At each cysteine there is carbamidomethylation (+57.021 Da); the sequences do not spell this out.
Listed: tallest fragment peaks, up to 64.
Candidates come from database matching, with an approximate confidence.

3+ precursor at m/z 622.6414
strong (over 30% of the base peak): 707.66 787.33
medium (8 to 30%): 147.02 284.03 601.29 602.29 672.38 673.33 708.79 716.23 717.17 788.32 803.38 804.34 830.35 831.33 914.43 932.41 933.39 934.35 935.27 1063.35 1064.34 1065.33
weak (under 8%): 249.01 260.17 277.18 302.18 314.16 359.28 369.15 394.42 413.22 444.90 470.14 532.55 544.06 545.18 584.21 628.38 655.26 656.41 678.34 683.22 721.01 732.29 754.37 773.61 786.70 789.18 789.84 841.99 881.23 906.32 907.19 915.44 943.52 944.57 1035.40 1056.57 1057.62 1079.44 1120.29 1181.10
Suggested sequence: DTRLDDAFEMANQVLK - very strong
Formula: C79H128N22O28S; Error: +1.9 ppm; Intensity explained: 49%; Backbone bonds with an ion: 9 of 15; Source protein: Cell division protein FtsZ (ftsZ, D6GRV7); Protein positions: 177-192; Neutral mass: 1864.902 Da; Residues the ladder does not order: D1-D6, N12-Q13
Peak labels: 787.33 = b_7; 1063.35 = b_9; 672.38 = y_6; 934.35 = b_8; 803.38 = y_7; 716.23 = b_6; 601.29 = y_5; 788.32 = b_7 isotope; 1064.34 = b_9 isotope; 932.41 = y_8; 935.27 = b_8 isotope; 717.17 = b_6 isotope; 673.33 = y_6 isotope; 147.02 = y_1; 914.43 = y_8-H2O; 933.39 = y_8 isotope; 260.17 = y_2; 754.37 = b_13^2; 359.28 = y_3; 1079.44 = y_9

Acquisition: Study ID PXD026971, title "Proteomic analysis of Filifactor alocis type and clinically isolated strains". The sample is from Filifactor alocis. The sample: material: cells; medium: fastidious anaerobe agar; time: 3 days; extract: tryptic digest (PreOmics iST). Digestion protease: trypsin. The spectra come from Orbitrap Fusion, and fragmentation was by HCD. The fragment scans are low resolution (about ±0.5 m/z).